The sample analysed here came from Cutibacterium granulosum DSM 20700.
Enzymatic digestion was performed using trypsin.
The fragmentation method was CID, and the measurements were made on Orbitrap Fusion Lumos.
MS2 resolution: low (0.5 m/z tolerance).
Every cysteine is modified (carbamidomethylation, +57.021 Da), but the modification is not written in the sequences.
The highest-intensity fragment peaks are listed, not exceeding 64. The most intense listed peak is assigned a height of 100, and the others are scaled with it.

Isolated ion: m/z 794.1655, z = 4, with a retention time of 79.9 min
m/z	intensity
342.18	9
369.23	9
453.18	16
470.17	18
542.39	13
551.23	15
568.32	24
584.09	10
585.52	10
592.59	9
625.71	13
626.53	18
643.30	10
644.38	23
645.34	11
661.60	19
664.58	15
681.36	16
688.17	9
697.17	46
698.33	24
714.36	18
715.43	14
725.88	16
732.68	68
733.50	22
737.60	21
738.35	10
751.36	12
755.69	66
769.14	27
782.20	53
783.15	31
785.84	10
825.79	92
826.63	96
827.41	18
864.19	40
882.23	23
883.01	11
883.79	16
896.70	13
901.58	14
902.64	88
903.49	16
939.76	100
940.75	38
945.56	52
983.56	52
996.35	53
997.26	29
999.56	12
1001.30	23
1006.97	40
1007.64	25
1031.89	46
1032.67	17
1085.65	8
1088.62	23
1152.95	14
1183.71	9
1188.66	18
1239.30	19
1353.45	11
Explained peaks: 369.23: y3, 644.38: y6, 901.58: y9, 661.60: y13++, 732.68: y15++, 782.20: y16++, 825.79: y17++, 882.23: y18++, 939.76: y19++, 996.35: y20++, 664.58: y20+++, 1031.89: y21++, 725.88: y22+++, 1152.95: y23++, 864.19: y26+++, 902.64: y27+++, 1006.97: y30+++, 342.18: b4, 470.17: b5, 999.56: b10, 1183.71: b12, 453.18: b5-NH3, 568.32: b6-NH3, 681.36: b7-NH3, 697.17: y14++ or y7-H2O, 645.34: y6 iso1
ID: GVANQDLTAELALDLSVAAAHVLGEAGAFGHR (prob. 0.99)
Molecular formula: C138H221N41O45
Bond coverage: 17 of 31
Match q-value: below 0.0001
Protein: Phosphoglucosamine mutase (glmM, U1F6J0)
Measured neutral mass: 3172.633 Da
Residues the ladder does not order: G1-V2, A3-N4, L7-A9, A20-L23, G24-A26, G27-F29, G30-R32